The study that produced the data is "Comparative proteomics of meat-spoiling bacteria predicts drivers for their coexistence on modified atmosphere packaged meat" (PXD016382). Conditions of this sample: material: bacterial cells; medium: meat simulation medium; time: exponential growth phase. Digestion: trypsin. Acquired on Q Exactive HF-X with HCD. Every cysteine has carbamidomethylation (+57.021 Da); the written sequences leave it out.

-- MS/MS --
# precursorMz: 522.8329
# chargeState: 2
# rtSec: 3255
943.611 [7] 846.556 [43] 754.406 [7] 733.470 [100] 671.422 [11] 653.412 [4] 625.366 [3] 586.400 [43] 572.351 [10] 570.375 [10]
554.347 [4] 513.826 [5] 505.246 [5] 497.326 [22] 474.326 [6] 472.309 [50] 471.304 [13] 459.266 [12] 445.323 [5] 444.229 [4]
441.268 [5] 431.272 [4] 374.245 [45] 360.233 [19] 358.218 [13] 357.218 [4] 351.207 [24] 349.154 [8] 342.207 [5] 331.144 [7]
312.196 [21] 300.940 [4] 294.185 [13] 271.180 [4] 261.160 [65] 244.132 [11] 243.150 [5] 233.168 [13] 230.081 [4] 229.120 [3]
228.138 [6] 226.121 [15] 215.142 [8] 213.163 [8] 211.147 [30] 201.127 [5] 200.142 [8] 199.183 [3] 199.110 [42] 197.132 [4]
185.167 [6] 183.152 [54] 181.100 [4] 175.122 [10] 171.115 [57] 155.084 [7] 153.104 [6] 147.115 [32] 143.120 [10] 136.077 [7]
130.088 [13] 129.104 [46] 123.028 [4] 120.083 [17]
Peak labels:
y1 +K 147.115
y2 +N 261.160
y3 +I 374.245
y5 +LV 586.400
y6 +F 733.470
y7 +I 846.556
y8 +P 943.611
y8 2+ 472.309
b2 +TP 199.110
b3 +I 312.196
b4 +F 459.266
b5 +L 572.351
b6 +V 671.422
y1-H2O 129.104
y1-NH3 130.088
y2-H2O 243.150
y2-NH3 244.132
y3-NH3 357.218
b2-H2O 181.100
b3-H2O 294.185
b6-H2O 653.412
a2 171.115
a4 431.272
precursor-H2O 2+ 513.826
int(PI-CO) 183.152
int(LV-CO) 185.167
int(IN-CO) 200.142
int(PI) 211.147
int(LV) 213.163
int(IN) 228.138
int(PIF) 358.218
int(FLV) 360.233
int(PIFL) 471.304
int(PIFLV) 570.375
imm F 120.083
Assignment: TPIFLVINK (prob. 99%)
Modifications: none; Elemental formula: C51H85N11O12; Theoretical neutral mass: 1043.6379 Da; Precursor error: +12.7 ppm; Matched intensity: 80%; Backbone bonds with an ion: 8 of 8; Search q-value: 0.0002; Species: Carnobacterium maltaromaticum; Neutral mass: 1043.651 Da